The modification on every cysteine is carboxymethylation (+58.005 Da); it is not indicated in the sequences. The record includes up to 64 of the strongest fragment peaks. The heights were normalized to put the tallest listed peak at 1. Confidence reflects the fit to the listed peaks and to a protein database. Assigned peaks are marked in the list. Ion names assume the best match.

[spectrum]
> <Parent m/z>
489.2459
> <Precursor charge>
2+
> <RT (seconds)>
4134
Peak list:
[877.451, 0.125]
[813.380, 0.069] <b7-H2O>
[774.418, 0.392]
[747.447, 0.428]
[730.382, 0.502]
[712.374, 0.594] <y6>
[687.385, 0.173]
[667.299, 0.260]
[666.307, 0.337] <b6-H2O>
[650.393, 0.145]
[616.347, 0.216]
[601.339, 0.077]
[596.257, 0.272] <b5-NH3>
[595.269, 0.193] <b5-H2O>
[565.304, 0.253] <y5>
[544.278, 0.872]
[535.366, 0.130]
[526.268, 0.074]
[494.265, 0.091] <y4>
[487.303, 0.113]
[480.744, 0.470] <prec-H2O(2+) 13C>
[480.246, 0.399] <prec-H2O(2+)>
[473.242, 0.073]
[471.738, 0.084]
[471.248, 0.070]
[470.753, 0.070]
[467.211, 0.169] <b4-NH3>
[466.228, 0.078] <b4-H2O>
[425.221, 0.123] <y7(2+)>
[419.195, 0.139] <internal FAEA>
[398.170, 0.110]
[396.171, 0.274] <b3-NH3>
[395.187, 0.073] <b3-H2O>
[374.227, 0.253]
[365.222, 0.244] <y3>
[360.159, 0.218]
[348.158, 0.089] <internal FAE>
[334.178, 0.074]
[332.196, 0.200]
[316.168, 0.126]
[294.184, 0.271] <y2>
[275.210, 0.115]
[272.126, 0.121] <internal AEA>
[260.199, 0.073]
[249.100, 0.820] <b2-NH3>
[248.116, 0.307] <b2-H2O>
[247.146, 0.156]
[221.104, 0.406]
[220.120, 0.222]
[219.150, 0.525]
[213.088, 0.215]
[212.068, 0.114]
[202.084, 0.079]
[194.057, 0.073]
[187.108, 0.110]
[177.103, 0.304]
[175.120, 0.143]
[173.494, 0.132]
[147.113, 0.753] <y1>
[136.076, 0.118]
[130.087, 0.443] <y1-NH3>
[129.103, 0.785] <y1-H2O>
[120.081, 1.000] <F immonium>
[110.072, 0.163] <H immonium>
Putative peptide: QHFAEAFK
Probability: 99%
PTMs: none
Monoisotopic mass: 976.4767 Da
Mass error: +0.6 ppm
Explained intensity: 53%
Bond coverage: 7 of 7
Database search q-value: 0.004
From protein: WW domain-containing oxidoreductase (WWOX, Q9NZC7)
Species: Homo sapiens
Residues the ladder does not order: none

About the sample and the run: The specimen is from Homo sapiens. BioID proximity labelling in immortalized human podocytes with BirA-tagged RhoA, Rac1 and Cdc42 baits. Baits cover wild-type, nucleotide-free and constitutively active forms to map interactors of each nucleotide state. Cleaved with trypsin. Spectra from Orbitrap Fusion.